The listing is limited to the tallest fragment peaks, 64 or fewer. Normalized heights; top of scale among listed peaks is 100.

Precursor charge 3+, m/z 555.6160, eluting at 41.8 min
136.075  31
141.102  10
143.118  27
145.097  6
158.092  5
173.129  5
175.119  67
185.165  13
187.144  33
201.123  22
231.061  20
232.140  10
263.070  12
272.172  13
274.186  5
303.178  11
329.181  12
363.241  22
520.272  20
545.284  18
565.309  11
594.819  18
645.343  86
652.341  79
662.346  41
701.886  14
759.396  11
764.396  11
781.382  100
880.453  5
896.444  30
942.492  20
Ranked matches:
- M[Oxidation]DITVVGRN[Deamidated]AEISSR (98%)
Monoisotopic mass: 1663.8199 Da; Backbone bonds with an ion: 7 of 14; Neutral mass: 1663.826 Da; Order not fixed by the main ion series: V6-N9, A10-S14
Matched peaks: y1-NH3+ at 158.092 | y1+ at 175.119 | b2+ at 263.070 | y10++ at 545.284 | y11++ at 594.819 | y12++ at 645.343 | y6+ at 662.346 | y13++ at 701.886 | y14++ at 759.396

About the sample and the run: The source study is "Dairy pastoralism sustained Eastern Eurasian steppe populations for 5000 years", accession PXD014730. The sample: organism: Homo sapiens (ancient); material: dental calculus; extract: demineralized, SP3 protein extraction. Proteolysis: trypsin. The mass spectrometer used for acquisition was Q Exactive.